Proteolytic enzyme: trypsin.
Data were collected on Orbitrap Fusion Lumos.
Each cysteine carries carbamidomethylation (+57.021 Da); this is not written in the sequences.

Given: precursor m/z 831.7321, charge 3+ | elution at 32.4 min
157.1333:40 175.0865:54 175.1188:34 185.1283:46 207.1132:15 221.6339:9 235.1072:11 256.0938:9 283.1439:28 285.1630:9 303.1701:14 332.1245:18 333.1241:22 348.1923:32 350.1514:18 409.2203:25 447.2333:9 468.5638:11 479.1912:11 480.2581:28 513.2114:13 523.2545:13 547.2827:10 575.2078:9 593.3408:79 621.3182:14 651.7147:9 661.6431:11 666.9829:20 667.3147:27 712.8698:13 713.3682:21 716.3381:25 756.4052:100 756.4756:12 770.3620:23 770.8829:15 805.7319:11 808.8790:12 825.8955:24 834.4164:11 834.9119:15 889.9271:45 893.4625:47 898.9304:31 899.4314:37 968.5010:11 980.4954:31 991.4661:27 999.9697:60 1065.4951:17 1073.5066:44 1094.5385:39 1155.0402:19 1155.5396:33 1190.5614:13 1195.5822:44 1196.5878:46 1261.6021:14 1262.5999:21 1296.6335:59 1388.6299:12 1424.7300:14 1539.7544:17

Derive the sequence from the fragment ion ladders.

Precursor m/z 831.7321 at 3+ works out to 2492.174 Da neutral mass.

From a start of water plus a proton (19.018), the y ions read from the C-terminal end:
y1 175.1188: +156.1010 = R
y3 409.2203: +234.1015 = a gap that could be A + Y, or F + S, or H + P
y4 480.2581: +71.0378 = A
y5 593.3408: +113.0827 = L/I
y6 756.4052: +163.0644 = Y
y7 893.4625: +137.0573 = H
y8 980.4954: +87.0329 = S
y9 1094.5385: +114.0431 = N
y10 1195.5822: +101.0437 = T
y11 1296.6335: +101.0513 = T
y12 1424.7300: +128.0965 = K
y13 1539.7544: +115.0244 = D
Last y ion to whole peptide (MH+): 953.43 = a gap of unknown composition

b series read N-terminus first; origin at a proton (1.007):
b2 185.1283: +184.1210 = a gap that could be A + L/I
b3 348.1923: +163.0640 = Y

Between the cleavages of b 348.1923 and y 1539.7544, by the precursor mass: 606.24 = a gap of unknown composition

Partial sequence: {184.1210}Y{606.24}DKTTNSHYLA{234.1015}R. I and L are not distinguished.

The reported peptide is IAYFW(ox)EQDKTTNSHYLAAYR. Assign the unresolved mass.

IA accounts for the 184.1210 gap (calc. 184.121).
FW(ox)EQ accounts for the 606.24 gap (calc. 606.244).
AY accounts for the 234.1015 gap (calc. 234.100).
Whole peptide: calculated 2492.176 Da, measured 2492.174.

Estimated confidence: 90%
Explained peaks: a2 (157.1333) | y1 (175.1188) | b2 (185.1283) | AY-CO internal (207.1132) | AY internal (235.1072) | W(ox)E internal (332.1245) | b3 (348.1923) | FW(ox) internal (350.1514) | y3 (409.2203) | y7++ (447.2333) | FW(ox)E internal (479.1912) | y4 (480.2581) | YFW(ox) internal (513.2114) | W(ox)EQD internal (575.2078) | y5 (593.3408) | y12++ (712.8698) | y12++ 13C (713.3682) | y6 (756.4052) | y18+++ (770.3620) | y14-NH3++ (825.8955) | y14++ (834.4164) | y14++ 13C (834.9119) | y15-H2O++ (889.9271) | y7 (893.4625) | y15++ (898.9304) | y15++ 13C (899.4314) | y8 (980.4954) | y16-NH3++ (991.4661) | y16++ (999.9697) | y17++ (1073.5066) | y9 (1094.5385) | y18++ (1155.0402) | y18++ 13C (1155.5396) | y19++ (1190.5614) | y10 (1195.5822) | y10 13C (1196.5878) | y11 (1296.6335) | y12 (1424.7300) | y13 (1539.7544)